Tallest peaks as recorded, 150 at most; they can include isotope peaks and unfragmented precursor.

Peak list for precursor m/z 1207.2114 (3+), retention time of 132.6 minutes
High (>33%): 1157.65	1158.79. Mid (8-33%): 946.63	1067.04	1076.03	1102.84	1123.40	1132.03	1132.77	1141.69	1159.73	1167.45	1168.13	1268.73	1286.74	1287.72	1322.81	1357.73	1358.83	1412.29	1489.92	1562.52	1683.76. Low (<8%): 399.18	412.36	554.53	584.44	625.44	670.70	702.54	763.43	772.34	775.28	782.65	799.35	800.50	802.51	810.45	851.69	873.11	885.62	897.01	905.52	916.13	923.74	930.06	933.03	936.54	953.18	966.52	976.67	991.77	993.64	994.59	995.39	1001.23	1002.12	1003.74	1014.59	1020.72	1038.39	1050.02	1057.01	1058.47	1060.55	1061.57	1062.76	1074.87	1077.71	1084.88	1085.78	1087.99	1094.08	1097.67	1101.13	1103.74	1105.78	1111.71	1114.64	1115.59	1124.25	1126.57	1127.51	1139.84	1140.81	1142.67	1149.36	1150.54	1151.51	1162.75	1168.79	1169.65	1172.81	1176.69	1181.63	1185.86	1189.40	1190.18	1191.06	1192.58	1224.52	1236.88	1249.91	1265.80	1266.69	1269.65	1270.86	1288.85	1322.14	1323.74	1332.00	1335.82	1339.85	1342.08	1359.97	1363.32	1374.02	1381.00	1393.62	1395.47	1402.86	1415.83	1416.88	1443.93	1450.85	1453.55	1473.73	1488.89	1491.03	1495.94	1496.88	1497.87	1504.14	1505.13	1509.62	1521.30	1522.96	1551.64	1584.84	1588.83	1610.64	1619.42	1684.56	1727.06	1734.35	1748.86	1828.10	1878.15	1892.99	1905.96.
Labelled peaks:
m/z 946.63: y7
m/z 1060.55: y8
m/z 1157.65: y9
m/z 1286.74: y10
m/z 1357.73: y11
m/z 1748.86: y14
m/z 1322.81: b12
m/z 1450.85: b13
m/z 1132.03: b19^2
m/z 1167.45: b20^2
m/z 1268.73: y10-H2O
m/z 1123.40: b19-H2O^2
m/z 1158.79: y9 13C
m/z 1287.72: y10 13C
m/z 1323.74: b12 13C
m/z 1358.83: y11 13C
Ranked matches:
1) GSLDLENK(+8.01)ETNIQEYEEMMAEPNFWDNQTK(+8.01) (good, 90%)
Calculated monoisotopic mass: 3618.6101 Da
Mass error: +0.6 ppm
Intensity explained: 36%
Bond coverage: 8 of 29
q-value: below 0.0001

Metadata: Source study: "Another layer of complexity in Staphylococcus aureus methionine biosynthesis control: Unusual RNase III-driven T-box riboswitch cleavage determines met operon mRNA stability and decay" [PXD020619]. Organism: Staphylococcus aureus subsp. aureus str. Newman. Protease for the digest: trypsin. Fragmented by CID. The fragment scans are low resolution (about ±0.5 m/z).